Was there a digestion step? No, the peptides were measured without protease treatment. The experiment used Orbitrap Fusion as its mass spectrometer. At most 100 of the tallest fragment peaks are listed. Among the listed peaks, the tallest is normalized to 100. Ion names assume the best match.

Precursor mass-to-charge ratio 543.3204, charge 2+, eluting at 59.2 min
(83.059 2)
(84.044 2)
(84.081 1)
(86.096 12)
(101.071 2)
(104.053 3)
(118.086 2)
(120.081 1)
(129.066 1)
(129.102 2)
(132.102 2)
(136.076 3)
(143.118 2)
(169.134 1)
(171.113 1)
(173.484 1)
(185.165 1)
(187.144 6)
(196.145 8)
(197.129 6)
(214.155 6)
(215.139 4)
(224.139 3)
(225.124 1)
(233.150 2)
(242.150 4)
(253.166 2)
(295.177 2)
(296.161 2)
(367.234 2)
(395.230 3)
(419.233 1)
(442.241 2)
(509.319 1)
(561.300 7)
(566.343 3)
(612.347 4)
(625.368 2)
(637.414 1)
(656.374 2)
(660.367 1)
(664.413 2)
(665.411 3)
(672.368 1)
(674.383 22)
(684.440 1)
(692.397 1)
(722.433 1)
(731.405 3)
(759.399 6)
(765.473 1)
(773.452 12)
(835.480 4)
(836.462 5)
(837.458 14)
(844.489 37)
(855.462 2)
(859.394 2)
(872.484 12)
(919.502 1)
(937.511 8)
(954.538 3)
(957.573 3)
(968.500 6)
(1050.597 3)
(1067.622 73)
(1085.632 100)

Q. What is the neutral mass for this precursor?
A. 1084.626 Da, i.e. (m/z − 1.00728) × 2.

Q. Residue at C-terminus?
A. L/I (leucine or isoleucine).

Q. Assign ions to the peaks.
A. 132.102 is y1 +L; 233.150 is y2 +T; 561.300 is y5 +RGD; 674.383 is y6 +I; 773.452 is y7 +V; 844.489 is y8 +A; 957.573 is y9 +L; 242.150 is b2 +QL; 954.538 is b9; 215.139 is y2-H2O; 656.374 is y6-H2O; 224.139 is b2-H2O; 225.124 is b2-NH3; 295.177 is b3-H2O; 296.161 is b3-NH3; 395.230 is b4-NH3; 664.413 is b6-NH3; 835.480 is b8-H2O; 836.462 is b8-NH3; 937.511 is b9-NH3; 101.071 is a1; 214.155 is a2; 1085.632 is precursor; 442.241 is int(IRGD); 84.044 is Q-NH3 immonium; 86.096 is L/I immonium

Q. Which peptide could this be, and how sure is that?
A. QLAVIRGDTL, probability 0.99
Apparently also in the isolation window: RLPAAGVGDMV/2 at m/z 543.29, with 118.086 is y1; 509.319 is b5; 566.343 is b6; 665.411 is b7; 722.433 is b8; 837.458 is b9; 968.500 is b10